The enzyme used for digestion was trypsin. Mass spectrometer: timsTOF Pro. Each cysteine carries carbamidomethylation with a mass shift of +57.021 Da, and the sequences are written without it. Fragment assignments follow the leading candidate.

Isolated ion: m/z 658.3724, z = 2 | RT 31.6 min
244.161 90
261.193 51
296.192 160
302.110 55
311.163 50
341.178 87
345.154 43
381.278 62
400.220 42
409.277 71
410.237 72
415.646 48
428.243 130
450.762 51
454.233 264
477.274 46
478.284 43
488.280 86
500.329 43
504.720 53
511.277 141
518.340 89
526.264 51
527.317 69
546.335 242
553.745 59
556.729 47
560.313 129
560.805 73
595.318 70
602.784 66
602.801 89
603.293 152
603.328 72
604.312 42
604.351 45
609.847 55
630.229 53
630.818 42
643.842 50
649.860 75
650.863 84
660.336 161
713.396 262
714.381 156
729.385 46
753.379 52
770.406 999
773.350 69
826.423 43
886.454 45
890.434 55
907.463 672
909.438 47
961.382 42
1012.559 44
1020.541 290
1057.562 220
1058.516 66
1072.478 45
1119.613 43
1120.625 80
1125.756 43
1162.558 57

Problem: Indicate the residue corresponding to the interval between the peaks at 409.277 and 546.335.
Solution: Here the gap is 137.058, a match for histidine (H) with its residue mass of 137.059.

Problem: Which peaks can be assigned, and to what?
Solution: 770.406 = y7 | 907.463 = y8 | 1020.541 = y9 | 454.233 = y8^2 | 713.396 = y6 | 546.335 = b5 | 296.192 = b3 | 560.313 = y10^2 | 518.340 = a5 | 488.280 = y4 | 649.860 = parent-NH3^2 | 410.237 = int(PQAL) | 409.277 = b4 | 609.847 = y11^2 | 890.434 = y8-NH3 | 753.379 = y7-NH3 | 1119.613 = y10 | 400.220 = y3-NH3

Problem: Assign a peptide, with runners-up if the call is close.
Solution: PVVLHGPQALER
Confidence: 99%
Runners-up: none in contention

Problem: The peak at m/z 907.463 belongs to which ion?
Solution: m/z 907.463, ion y8, the last 8 residues (HGPQALER), charge 1+.